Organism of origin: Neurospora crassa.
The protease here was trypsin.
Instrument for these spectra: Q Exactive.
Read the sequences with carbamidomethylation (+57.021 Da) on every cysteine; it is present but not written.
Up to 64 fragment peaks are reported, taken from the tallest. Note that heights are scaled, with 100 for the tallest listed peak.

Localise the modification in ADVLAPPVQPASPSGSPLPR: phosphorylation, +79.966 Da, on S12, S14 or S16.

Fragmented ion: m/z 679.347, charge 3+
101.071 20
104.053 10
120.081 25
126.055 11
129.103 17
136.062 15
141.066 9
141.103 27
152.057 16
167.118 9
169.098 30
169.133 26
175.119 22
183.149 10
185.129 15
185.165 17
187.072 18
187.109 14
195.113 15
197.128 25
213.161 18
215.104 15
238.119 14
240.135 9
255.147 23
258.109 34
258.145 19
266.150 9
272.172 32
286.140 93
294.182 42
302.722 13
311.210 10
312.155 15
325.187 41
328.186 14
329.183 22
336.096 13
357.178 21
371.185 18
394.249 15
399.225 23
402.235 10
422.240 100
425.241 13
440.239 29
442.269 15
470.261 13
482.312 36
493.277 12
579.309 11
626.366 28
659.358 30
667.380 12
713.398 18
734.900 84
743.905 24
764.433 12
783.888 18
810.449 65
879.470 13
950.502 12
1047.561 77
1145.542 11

S12 bears the modification, and the peptide is ADVLAPPVQPAS(ph)PSGSPLPR. The modification must be on S12, not on S14, to fit y7 at 713.398 and y8 at 810.449. Modification at S12 explains y6 at 626.366, y7 at 713.398 and y8 at 810.449; modification at S16 does not.

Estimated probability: 0.99
Fragment matches:
  422.240 internal PPVQ
  286.140 b3
  734.900 y15-H3PO4++
  1047.561 y11-H3PO4
  810.449 y8
  294.182 internal PPV
  325.187 internal PVQ
  482.312 y4
  272.172 y2
  169.098 internal AP
  440.239 y9-H3PO4++
  626.366 y6
  141.103 internal AP-CO
  169.133 internal PV-CO
  197.128 internal PV
  255.147 y2-NH3
  399.225 b4
  175.119 y1
  101.071 imm Q
  258.145 a3
  783.888 y15++
  187.072 b2
  213.161 internal VL
  713.398 y7
  185.165 internal VL-CO
  442.269 a5
  185.129 internal LA
  195.113 internal PP
  215.104 internal DV
  187.109 internal DV-CO
  328.186 internal DVL
  336.096 internal PAS(ph)
  470.261 b5
  879.470 y9-H3PO4
  950.502 y10-H3PO4
  493.277 internal PVQPA
  1145.542 y11
  266.150 internal APP
  167.118 internal PP-CO